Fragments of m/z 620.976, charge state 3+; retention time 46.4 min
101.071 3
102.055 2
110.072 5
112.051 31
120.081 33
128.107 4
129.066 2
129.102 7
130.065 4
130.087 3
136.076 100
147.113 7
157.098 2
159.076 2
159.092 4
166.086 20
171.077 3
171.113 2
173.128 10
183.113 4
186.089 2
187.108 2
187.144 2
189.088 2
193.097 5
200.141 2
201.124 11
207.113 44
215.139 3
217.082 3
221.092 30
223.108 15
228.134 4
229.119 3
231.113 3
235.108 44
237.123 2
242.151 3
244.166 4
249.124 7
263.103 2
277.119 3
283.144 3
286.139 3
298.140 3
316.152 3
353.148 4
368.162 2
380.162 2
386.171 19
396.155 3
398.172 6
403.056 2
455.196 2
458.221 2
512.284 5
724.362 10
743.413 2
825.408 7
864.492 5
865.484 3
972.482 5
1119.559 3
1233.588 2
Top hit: VTDLGAANFFTPDHLDK - 99%
PTMs: none
Chemical formula: C84H125N21O27
Explained intensity: 23%
Species: Saccharomyces cerevisiae
Neutral mass: 1859.906 Da
Peptide ends: one end was not made by the enzyme
Residues whose order the peaks leave open: V1-T2, L4-A7, P12-D13, H14-D16
Explained peaks:
147.113,y1
512.284,y4
724.362,y6
825.408,y7
972.482,y8
1119.559,y9
1233.588,y10
201.124,b2
316.152,b3
129.102,y1-H2O
130.087,y1-NH3
183.113,b2-H2O
298.140,b3-H2O
173.128,a2
242.151,internal LGA
286.139,internal DLG
110.072,imm(H)
120.081,imm(F)

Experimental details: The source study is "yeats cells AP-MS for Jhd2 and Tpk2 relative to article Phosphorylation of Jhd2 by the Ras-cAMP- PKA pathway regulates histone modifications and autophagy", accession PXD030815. Source species: Saccharomyces cerevisiae. Recorded for this sample: material: affinity-purified protein complexes from cell lysate; medium: YPD rich medium; time: grown to OD600 1.0; extract: anti-FLAG or IgG bead affinity purification, on-bead trypsin digest. Digest: trypsin. The measurements used Q Exactive HF as the mass spectrometer and HCD for fragmentation.